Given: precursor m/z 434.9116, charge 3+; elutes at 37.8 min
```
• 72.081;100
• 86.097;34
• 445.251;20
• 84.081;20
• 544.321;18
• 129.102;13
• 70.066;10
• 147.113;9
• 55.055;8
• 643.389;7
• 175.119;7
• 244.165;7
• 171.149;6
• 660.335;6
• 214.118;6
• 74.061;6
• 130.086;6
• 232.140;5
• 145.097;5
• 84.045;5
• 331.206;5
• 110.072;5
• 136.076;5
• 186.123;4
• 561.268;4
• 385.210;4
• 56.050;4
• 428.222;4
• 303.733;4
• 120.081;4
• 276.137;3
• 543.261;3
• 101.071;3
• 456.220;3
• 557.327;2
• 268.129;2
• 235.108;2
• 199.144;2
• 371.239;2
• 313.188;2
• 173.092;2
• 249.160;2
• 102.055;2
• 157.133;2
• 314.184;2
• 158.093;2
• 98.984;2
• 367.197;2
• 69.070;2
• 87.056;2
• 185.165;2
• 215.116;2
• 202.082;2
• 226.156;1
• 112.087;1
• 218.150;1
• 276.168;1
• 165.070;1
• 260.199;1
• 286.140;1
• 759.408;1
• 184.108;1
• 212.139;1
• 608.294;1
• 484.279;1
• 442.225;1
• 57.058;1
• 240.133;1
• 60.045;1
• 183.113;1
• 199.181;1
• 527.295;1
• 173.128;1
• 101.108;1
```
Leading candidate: M[Oxidation]KPSTVVVNVGR (99%)
PTMs: oxidation on M1 | Precursor error: +0.3 ppm | Measured neutral mass: 1301.713 Da
Assigned peaks: 175.119 is y1 | 232.140 is y2 | 331.206 is y3 | 445.251 is y4 | 544.321 is y5 | 643.389 is y6 | 276.137 is b2 | 561.268 is b5 | 660.335 is b6 | 759.408 is b7 | 158.093 is y1-NH3 | 215.116 is y2-NH3 | 314.184 is y3-NH3 | 428.222 is y4-NH3 | 527.295 is y5-NH3 | 212.139 is b2-CH4SO | 543.261 is b5-H2O | 171.149 is VV-CO internal | 186.123 is VN-CO internal | 199.144 is VV internal | 214.118 is VN internal | 226.156 is KP internal | 268.129 is PST-H2O internal | 286.140 is PST internal | 313.188 is KPS internal | 385.210 is PSTV internal | 484.279 is PSTVV internal | 60.045 is imm S | 70.066 is imm P | 72.081 is imm V | 74.061 is imm T | 84.081 is imm K-NH3 | 87.056 is imm N | 101.108 is imm K | 112.087 is imm R-NH3

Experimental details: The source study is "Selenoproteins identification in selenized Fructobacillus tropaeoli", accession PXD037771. The sample was sourced from Fructobacillus tropaeoli. Recorded for this sample: strain: CRL 2034; material: cell-free extract; medium: MRSf; time: 24 h growth; extract: size-exclusion chromatography selenium peak fraction, trypsin digest. Proteins were digested with trypsin. Spectra from Q Exactive HF, fragmentation method HCD.